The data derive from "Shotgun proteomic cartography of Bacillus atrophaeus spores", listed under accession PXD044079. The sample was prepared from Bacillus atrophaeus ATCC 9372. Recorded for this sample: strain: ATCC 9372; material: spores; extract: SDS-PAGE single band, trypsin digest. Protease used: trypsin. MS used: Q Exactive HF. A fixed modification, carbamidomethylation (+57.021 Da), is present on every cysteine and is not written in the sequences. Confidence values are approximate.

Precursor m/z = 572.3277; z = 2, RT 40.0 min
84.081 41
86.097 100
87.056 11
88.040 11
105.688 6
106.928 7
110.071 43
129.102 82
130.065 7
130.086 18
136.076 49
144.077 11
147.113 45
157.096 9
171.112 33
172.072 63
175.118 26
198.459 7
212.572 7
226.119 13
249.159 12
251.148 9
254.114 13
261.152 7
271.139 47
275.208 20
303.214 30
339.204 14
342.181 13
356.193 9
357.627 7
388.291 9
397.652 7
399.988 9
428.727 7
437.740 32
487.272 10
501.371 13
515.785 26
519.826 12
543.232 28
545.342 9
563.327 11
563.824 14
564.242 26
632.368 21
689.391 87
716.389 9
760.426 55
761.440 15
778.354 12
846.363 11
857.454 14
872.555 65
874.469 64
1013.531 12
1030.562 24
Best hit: IGVNAGSLEKR
ID confidence: secure, 99%
Other candidates: none in contention
Modified residues: none; Calculated mass: 1142.6408 Da; Precursor error: +0.1 ppm; Bond coverage: 9 of 10; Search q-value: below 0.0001; Source protein: 4-hydroxy-3-methylbut-2-en-1-yl diphosphate synthase (flavodoxin) (ispG, A0ABM5LZ20); Protein's organism: Bacillus atrophaeus; Residues whose order the peaks leave open: L8-E9
Labelled peaks:
84.081 41 imm(K-NH3)
86.097 100 imm(L/I)
87.056 11 imm(N)
88.040 11 unknown
105.688 6 unknown
106.928 7 unknown
110.071 43 unknown
129.102 82 GV-CO internal
130.065 7 unknown
130.086 18 unknown
136.076 49 unknown
144.077 11 unknown
147.113 45 unknown
157.096 9 GV internal
171.112 33 b2
172.072 63 unknown
175.118 26 y1
198.459 7 unknown
212.572 7 unknown
226.119 13 unknown
249.159 12 unknown
251.148 9 unknown
254.114 13 unknown
261.152 7 unknown
271.139 47 GVN internal
275.208 20 unknown
303.214 30 y2
339.204 14 unknown
342.181 13 unknown
356.193 9 unknown
357.627 7 unknown
388.291 9 unknown
397.652 7 unknown
399.988 9 unknown
428.727 7 unknown
437.740 32 y8^2
487.272 10 y9^2
501.371 13 unknown
515.785 26 y10^2
519.826 12 unknown
543.232 28 unknown
545.342 9 y4
563.327 11 parent-H2O^2
563.824 14 parent-H2O^2 M+1
564.242 26 unknown
632.368 21 y5
689.391 87 y6
716.389 9 unknown
760.426 55 y7
761.440 15 unknown
778.354 12 unknown
846.363 11 unknown
857.454 14 y8-NH3
872.555 65 unknown
874.469 64 y8
1013.531 12 y10-NH3
1030.562 24 y10